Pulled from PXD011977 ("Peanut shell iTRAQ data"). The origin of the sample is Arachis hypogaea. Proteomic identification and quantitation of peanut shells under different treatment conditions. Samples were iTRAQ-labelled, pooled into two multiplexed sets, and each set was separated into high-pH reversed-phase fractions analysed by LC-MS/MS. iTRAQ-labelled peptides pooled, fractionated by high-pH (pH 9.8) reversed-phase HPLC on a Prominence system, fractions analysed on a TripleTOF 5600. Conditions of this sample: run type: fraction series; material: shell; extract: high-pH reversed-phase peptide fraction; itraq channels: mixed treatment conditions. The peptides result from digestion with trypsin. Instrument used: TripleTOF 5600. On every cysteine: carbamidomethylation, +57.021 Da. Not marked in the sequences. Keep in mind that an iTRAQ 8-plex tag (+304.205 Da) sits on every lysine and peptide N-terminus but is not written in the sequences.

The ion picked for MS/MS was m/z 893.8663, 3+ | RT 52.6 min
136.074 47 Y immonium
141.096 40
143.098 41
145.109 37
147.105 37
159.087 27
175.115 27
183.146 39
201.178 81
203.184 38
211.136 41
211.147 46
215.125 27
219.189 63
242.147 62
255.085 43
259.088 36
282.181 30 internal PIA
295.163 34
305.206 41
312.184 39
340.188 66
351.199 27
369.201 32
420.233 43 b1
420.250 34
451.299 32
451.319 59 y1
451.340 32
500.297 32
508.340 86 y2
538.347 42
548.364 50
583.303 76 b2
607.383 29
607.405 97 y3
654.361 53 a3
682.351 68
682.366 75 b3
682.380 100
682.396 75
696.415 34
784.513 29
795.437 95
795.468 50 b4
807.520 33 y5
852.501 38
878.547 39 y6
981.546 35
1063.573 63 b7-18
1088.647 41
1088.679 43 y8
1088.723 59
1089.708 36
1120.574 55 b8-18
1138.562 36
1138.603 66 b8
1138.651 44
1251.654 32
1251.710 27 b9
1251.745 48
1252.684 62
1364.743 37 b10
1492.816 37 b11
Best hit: DYVLGQTGLIQVPIASLVGK
Assignment confidence: 99%
PTMs: only the fixed ones
Monoisotopic mass: 2678.5832 Da
Error: -2.3 ppm
Matched intensity: 34%
Cleavages seen: 14 of 19
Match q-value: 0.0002
Protein's organism: Arachis hypogaea
Measured neutral mass: 2678.577 Da